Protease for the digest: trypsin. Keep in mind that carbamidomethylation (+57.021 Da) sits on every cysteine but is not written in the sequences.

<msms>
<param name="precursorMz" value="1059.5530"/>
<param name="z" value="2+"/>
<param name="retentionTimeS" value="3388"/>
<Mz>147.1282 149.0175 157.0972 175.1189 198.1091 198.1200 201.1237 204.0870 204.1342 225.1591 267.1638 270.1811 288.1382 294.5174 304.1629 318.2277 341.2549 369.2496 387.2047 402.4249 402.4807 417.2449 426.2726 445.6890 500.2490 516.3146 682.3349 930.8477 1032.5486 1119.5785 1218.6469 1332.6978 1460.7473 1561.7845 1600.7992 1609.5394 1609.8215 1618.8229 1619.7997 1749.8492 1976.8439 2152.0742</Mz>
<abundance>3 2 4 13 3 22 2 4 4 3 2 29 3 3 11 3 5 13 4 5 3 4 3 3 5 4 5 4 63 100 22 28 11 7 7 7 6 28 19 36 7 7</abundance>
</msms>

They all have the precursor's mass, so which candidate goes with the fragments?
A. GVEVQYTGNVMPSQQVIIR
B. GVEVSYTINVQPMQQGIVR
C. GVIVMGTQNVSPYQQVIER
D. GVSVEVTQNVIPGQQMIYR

Candidate C.

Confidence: near certain, 99%
Interpreted peaks:
y1 +R: 175.1189
y2 +E: 304.1629
y3 +I: 417.2449
y4 +V: 516.3146
y8: 1032.5486
y9 +S: 1119.5785
y10 +V: 1218.6469
y11 +N: 1332.6978
y12 +Q: 1460.7473
y13 +T: 1561.7845
y14 +G: 1618.8229
y15 +M: 1749.8492
b2 +GV: 157.0972
b3 +I: 270.1811
b4 +V: 369.2496
y14-H2O: 1600.7992
a4: 341.2549
int VMG: 288.1382